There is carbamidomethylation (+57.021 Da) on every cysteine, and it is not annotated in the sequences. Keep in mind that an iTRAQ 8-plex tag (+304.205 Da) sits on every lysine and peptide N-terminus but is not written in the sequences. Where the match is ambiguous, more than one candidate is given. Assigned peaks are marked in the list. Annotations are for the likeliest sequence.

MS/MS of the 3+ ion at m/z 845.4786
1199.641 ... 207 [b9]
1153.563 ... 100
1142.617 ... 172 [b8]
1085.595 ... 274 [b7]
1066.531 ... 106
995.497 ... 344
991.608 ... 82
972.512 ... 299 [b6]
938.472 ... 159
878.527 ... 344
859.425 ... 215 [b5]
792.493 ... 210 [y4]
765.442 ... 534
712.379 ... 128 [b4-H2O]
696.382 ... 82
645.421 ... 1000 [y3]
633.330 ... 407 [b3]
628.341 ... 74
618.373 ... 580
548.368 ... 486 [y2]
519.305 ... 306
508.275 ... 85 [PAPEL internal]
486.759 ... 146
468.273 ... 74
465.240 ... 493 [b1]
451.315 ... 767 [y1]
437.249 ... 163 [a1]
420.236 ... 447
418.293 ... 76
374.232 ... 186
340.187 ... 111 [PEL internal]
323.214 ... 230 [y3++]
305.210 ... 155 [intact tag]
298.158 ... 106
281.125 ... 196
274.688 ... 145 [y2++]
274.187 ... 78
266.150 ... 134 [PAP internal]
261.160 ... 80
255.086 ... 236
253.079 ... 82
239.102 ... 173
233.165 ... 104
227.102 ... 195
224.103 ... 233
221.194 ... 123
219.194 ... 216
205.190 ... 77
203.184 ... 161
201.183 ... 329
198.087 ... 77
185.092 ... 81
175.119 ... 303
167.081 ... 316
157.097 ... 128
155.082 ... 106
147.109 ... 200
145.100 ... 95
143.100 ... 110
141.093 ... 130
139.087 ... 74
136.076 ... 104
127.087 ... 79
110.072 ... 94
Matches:
#1 CPAPELLGGPSVFLFPPK (confidence 99%)
Modified residues: only the fixed ones | Formula: C106[13C]14H188N26[15N]2O29S | Calculated monoisotopic mass: 2533.4228 Da | Error: -3.5 ppm | Observed mass: 2533.414 Da

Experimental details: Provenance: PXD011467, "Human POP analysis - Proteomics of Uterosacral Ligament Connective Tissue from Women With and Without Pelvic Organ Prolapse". The sample was prepared from Homo sapiens. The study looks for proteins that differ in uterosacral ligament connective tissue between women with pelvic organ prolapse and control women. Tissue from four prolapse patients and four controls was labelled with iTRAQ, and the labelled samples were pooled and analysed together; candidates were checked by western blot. Digestion protease: trypsin. Data were collected on Q Exactive.